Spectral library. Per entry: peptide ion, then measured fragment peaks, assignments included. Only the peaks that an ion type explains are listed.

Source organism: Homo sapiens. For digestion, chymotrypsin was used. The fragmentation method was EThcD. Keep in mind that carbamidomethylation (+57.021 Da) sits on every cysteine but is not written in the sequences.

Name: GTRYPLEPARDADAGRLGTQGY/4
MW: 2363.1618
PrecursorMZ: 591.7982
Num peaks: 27
332.205 80 c3+
579.824 35 c10++
637.338 29 c11++
672.354 13 c19+++
672.857 41 c12++
682.330 11 z13++
705.406 55 c6+
715.040 7 c20+++
730.370 30 c13++
734.047 42 c21+++
764.383 13 z21+++
765.889 22 c14++
830.896 49 z16++
835.421 16 z8+
887.433 13 z17++
906.457 25 z9+
931.503 7 c8+
1002.540 14 c9+
1008.026 13 c19++
1017.497 100 z19++
1021.484 33 z10+
1072.054 7 c20++
1072.557 12 c20++ M+1
1092.525 24 z11+
1207.549 24 z12+
1364.655 7 z13+H+
1661.790 20 z16+H+
P(correct): 99%

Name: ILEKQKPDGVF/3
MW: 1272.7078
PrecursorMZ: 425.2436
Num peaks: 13
166.087 32 y1+
227.176 15 b2+
373.245 21 c3+
501.341 33 c4+
513.802 36 c9++
554.823 44 b10++
563.336 100 c10++
646.333 70 z6+
774.392 29 z7+
854.546 28 c7+
902.486 40 z8+
969.572 24 c8+
1031.529 16 z9+
P(correct): 99%

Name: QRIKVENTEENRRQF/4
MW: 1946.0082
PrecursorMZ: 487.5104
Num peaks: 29
302.195 55 c2+
415.279 57 c3+
481.734 25 z7++
532.258 28 z8++
540.267 45 y8++
543.374 25 c4+
557.641 71 c13+++
558.312 55 c9++
589.279 39 z9++
589.781 47 z9++ M+1
590.331 33 z4+
597.289 27 y9++
600.329 36 c14+++
600.662 47 c14+++ M+1
622.836 68 c10++
653.800 25 z10++
679.857 43 c11++
703.335 25 z11++
704.374 43 z5+
757.908 48 c12++
767.383 80 z12++
771.487 73 c6+
823.925 100 z13++
833.417 30 z6+
835.959 44 c13++
885.529 30 c7+
901.976 34 z14++
986.577 82 c8+
1244.663 34 c10+
P(correct): 99%

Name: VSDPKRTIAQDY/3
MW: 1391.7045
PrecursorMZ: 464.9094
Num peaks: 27
182.082 5 y1+
409.149 5 z3+
459.238 4 parent-NH3+++
480.186 5 z4+
493.294 15 c9++
544.310 27 c5+
557.324 100 c10++
593.271 5 z5+
595.802 9 z10++
603.811 6 y10++
606.324 17 b11++
614.838 85 c11++
639.318 16 z11++
699.403 5 c6-H+
700.412 25 c6+
710.337 5 y6+
801.460 12 c7+
850.420 29 z7+
866.439 23 y7+
914.544 17 c8+
978.515 5 z8+
984.573 4 c9-H+
985.581 32 c9+
1113.640 29 c10+
1191.602 25 z10+H+
1228.667 7 c11+
1278.635 8 z11+H+
P(correct): 99%